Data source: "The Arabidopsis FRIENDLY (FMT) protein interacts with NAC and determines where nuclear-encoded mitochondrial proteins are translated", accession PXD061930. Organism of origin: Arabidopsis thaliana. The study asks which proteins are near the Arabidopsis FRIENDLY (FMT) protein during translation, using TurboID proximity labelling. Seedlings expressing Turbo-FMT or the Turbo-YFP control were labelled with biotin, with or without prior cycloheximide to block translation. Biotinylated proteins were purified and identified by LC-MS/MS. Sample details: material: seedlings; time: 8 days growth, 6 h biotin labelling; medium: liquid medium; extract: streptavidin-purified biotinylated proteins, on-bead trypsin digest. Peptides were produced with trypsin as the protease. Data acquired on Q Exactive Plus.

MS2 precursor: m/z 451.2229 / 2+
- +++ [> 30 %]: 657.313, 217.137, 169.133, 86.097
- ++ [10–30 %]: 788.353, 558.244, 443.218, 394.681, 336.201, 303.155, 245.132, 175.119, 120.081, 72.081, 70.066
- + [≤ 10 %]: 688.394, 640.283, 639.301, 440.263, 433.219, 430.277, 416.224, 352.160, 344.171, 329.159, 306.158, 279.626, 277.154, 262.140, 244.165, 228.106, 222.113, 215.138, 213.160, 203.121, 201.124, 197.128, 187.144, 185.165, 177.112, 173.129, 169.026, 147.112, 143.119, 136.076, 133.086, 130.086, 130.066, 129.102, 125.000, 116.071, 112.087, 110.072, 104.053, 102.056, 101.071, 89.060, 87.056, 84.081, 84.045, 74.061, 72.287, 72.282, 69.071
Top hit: IMVDHMR, 0.99
Calculated monoisotopic mass: 900.4310 Da
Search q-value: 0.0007
Labelled peaks: 86.097: immonium L/I, 217.137: a2, 657.313: y5, 443.218: y3, 175.119: y1, 788.353: y6, 558.244: y4, 72.081: immonium V, 394.681: y6^2, 245.132: b2, 104.053: immonium M, 110.072: immonium H, 306.158: y2, 329.159: y5^2, 352.160: internal VDH, 640.283: y5-NH3, 279.626: y4^2, 112.087: immonium R-NH3, 639.301: y5-H2O